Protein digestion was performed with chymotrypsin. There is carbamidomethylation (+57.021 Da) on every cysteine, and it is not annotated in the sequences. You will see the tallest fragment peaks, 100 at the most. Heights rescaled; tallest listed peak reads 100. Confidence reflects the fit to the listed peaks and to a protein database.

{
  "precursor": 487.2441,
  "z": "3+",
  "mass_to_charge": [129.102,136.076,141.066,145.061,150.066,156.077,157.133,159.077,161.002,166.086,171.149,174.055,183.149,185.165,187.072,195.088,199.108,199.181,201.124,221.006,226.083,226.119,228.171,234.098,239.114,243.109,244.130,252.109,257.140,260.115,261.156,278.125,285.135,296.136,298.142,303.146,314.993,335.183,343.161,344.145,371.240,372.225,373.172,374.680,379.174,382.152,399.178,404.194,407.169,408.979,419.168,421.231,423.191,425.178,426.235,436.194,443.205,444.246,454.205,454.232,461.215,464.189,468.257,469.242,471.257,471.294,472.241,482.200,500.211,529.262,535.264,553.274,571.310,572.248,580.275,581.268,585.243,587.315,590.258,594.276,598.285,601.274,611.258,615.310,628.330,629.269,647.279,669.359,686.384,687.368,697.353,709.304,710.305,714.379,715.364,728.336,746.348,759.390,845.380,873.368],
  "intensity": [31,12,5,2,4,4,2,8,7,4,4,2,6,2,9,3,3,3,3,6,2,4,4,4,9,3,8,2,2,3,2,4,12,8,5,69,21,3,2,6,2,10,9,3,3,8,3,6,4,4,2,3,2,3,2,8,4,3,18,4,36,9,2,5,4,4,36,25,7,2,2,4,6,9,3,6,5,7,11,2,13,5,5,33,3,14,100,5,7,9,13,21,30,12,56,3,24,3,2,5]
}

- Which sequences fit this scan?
  SGVKNEVVGEGTHF [near certain, 99%]

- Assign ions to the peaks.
  internal-GT-H2O = 141.07 | b2 = 145.06 | internal-GT = 159.08 | y1 = 166.09 | internal-GE = 187.07 | b3-H2O = 226.12 | internal-VK = 228.17 | internal-TH = 239.11 | b3 = 244.13 | internal-GTH-H2O = 278.13 | y2-H2O = 285.14 | internal-GTH = 296.14 | y2 = 303.15 | internal-NEV = 343.16 | b4 = 372.23 | y3 = 404.19 | internal-EGTH = 425.18 | y4-H2O = 443.21 | y4 = 461.22 | b5-H2O = 468.26 | b5-NH3 = 469.24 | internal-VKNE = 471.26 | y5-H2O = 572.25 | a6 = 587.32 | y5 = 590.26 | b6-NH3 = 598.29 | b6 = 615.31 | y6-H2O = 629.27 | y6 = 647.28 | a7 = 686.38 | b7-NH3 = 697.35 | b7 = 714.38 | y7-H2O = 728.34 | y7 = 746.35

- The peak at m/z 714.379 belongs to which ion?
  The m/z 714.379 peak is b7, meaning the first 7 residues (SGVKNEV), charge 1+.

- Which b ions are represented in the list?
  b2, b3, b4, b6 and b7.